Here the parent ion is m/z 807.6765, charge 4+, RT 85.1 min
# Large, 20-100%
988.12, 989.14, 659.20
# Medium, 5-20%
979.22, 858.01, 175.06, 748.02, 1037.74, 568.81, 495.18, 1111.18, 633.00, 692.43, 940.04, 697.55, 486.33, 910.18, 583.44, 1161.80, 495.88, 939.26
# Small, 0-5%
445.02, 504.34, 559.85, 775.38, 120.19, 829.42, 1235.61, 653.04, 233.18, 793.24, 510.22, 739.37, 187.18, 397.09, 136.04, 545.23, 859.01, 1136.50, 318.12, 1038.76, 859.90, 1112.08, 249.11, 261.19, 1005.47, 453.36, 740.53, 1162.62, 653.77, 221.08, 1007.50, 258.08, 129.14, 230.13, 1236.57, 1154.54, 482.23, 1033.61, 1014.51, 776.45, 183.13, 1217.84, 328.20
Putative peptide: QESSLFTLTFVPYGYTEVASVPVARPGRR - 0.99
Precursor error: -0.2 ppm
Order taken from the database: Q1-E2, S3-L5, F6-T7, T9-F10, P12-Y13, T16-R28
Fragment annotation:
| m/z | ion |
|---|---|
| 175.06 | y1 |
| 748.02 | y14(2+) |
| 829.42 | y15(2+) |
| 858.01 | y16(2+) |
| 988.12 | y18(2+) |
| 659.20 | y18(3+) |
| 1037.74 | y19(2+) |
| 1161.80 | y21(2+) |
| 258.08 | b2 |
| 545.23 | b5 |
| 793.24 | b7 |
| 1154.54 | b10 |
| 979.22 | y18-H2O(2+) |
| 775.38 | b7-H2O |
| 1136.50 | b10-H2O |
| 1235.61 | b11-H2O |
| 230.13 | a2 |
| 120.19 | F immonium |
| 136.04 | Y immonium |
| 776.45 | b7-H2O isotope |

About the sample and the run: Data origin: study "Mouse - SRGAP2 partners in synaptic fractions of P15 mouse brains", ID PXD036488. The material is from Mus musculus. Sample conditions: strain: Swiss; material: brain synaptic membrane fraction; time: postnatal day 15; extract: co-immunoprecipitation, on-bead tryptic digest. The proteins underwent trypsin digestion. MS instrument: Orbitrap Fusion | fragmentation: HCD. Fragment masses are of low resolution, good to about 0.5 m/z.